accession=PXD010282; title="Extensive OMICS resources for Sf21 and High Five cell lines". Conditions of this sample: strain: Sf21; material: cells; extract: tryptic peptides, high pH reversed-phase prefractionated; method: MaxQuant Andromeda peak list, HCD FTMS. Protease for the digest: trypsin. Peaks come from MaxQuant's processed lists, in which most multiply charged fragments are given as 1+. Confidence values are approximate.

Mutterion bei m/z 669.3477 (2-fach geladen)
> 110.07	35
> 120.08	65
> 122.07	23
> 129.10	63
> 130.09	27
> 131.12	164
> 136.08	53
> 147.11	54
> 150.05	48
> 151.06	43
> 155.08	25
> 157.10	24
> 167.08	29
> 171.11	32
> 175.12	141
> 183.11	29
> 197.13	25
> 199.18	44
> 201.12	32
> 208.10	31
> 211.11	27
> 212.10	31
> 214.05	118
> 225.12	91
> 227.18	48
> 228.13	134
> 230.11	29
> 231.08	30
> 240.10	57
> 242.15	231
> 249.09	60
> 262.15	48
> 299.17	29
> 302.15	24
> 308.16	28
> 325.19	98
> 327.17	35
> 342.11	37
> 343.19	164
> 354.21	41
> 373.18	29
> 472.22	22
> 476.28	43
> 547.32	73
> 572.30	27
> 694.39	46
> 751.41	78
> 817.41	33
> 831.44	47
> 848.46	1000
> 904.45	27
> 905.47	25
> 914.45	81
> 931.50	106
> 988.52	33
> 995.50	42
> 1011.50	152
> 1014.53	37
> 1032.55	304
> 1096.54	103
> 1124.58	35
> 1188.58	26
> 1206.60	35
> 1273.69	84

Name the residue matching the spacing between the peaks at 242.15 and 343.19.
Gap: 101.04 | Match: threonine (T) | Residue mass: 101.05

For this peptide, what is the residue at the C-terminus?
That is arginine (R).

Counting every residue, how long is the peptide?
12 residues long.

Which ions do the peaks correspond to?
175.12 -> y1 +R, 476.28 -> y4 +STL, 547.32 -> y5 +A, 694.39 -> y6 +F, 751.41 -> y7 +G, 848.46 -> y8 +P, 995.50 -> y9 +M(ox), 1096.54 -> y10 +T, 242.15 -> b2 +IQ, 343.19 -> b3 +T, 831.44 -> y8-NH3, 931.50 -> y9-CH4SO, 1032.55 -> y10-CH4SO, 1206.60 -> y11-H2O, 225.12 -> b2-NH3, 325.19 -> b3-H2O, 472.22 -> b4-H2O, 155.08 -> int. PG, 212.10 -> int. QT-H2O, 230.11 -> int. QT, 231.08 -> int. TM(ox)-H2O, 249.09 -> int. TM(ox), 302.15 -> int. PGF, 373.18 -> int. PGFA, 120.08 -> immonium F

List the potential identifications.
IQTM(ox)PGFASTLR
Certainty: 0.99

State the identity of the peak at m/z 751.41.
m/z 751.41 is assigned as y7, that is, the last 7 residues (GFASTLR), charge 1+.

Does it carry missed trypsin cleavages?
No site was missed.

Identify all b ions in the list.
b2 and b3.